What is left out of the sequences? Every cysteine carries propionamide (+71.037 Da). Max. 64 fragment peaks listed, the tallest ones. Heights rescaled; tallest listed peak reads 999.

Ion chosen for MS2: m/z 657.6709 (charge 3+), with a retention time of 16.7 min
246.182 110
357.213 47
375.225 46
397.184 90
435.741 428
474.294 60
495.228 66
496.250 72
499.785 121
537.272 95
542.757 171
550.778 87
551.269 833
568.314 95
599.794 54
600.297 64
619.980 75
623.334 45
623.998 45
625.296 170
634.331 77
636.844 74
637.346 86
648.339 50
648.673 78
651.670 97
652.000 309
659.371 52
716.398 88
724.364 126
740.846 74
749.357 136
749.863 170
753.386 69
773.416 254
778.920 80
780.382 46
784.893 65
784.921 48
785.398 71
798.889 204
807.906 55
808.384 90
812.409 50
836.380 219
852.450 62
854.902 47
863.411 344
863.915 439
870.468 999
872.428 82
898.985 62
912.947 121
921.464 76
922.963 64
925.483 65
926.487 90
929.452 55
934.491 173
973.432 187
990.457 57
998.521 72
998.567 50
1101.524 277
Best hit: CGSLGN(-nh3)IHHKPGGGQVEVK
Probability: 0.40
Interpreted peaks:
  246.182 y2
  357.213 y3-H2O
  375.225 y3
  397.184 PGGGQ internal
  435.741 y9^2
  474.294 y4
  496.250 PGGGQV internal
  499.785 y10^2
  542.757 b10-NH3^2
  551.269 b10^2
  568.314 y11^2
  599.794 b11^2
  600.297 b11^2 iso1
  636.844 y12^2
  637.346 y12^2 iso1
  651.670 precursor-H2O^3
  652.000 precursor-NH3^3
  659.371 y6
  716.398 y7
  740.846 b15-NH3^2
  749.357 b15^2
  749.863 b15^2 iso1
  773.416 y8
  798.889 b16^2
  808.384 a8
  836.380 b8
  852.450 y9-H2O
  854.902 b17-NH3^2
  863.411 b17^2
  863.915 b17^2 iso1
  870.468 y9
  898.985 y18^2
  912.947 b18^2
  973.432 b9
  998.567 y10
  1101.524 b10

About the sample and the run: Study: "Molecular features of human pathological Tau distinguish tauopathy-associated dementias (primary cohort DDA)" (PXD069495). The sample is from Homo sapiens. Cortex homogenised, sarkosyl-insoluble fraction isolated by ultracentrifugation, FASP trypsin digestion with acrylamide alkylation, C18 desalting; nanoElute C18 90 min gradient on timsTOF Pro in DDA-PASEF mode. Recorded for this sample: material: cerebral cortex; clinical group: Alzheimer disease; extract: sarkosyl-insoluble fraction. Enzyme: trypsin. Measurements were performed with timsTOF Pro as the instrument.